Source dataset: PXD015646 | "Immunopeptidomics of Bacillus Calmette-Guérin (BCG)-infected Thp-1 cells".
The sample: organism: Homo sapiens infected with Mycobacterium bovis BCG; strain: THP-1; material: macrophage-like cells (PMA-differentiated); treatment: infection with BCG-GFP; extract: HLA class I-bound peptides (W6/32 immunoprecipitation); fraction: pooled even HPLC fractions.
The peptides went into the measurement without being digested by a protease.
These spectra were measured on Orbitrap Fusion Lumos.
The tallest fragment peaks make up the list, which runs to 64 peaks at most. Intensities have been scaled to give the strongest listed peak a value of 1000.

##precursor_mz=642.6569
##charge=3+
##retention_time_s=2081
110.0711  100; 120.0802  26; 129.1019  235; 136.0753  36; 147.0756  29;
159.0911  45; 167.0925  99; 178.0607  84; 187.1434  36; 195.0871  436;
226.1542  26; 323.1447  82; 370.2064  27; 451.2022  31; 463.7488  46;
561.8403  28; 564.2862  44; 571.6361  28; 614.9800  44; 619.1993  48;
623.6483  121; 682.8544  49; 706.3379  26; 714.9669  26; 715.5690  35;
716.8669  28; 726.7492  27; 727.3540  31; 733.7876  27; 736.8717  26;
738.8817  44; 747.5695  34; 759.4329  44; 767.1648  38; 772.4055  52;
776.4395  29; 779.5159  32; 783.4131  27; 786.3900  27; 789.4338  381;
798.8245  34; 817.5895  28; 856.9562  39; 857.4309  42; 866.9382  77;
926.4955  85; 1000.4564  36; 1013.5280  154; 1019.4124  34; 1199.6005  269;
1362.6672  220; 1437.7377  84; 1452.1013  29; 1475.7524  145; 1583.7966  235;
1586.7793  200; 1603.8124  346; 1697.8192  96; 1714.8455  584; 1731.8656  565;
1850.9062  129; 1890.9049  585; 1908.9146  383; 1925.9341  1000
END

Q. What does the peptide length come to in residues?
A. The peptide is 16 residues long.

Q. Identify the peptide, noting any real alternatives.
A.
#1 GHQQLYWSHPRKFGQG (confidence 99%)

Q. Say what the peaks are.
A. 1925.9341 parent | 1714.8455 y14-NH3 | 1731.8656 y14 | 195.0871 b2 | 789.4338 y7 | 1603.8124 y13 | 1199.6005 y10 | 1362.6672 y11 | 1586.7793 y13-NH3 | 1013.5280 y9 | 1475.7524 y12 | 1850.9062 b15 | 623.6483 y15+++ | 110.0711 imm H | 167.0925 a2 | 926.4955 y8 | 323.1447 b3 | 772.4055 y7-NH3 | 463.7488 y8++ | 159.0911 imm W | 564.2862 b5 | 857.4309 y14-H2O++ | 136.0753 imm Y | 1000.4564 b8 | 451.2022 b4 | 727.3540 b6 | 370.2064 QQL internal | 120.0802 imm F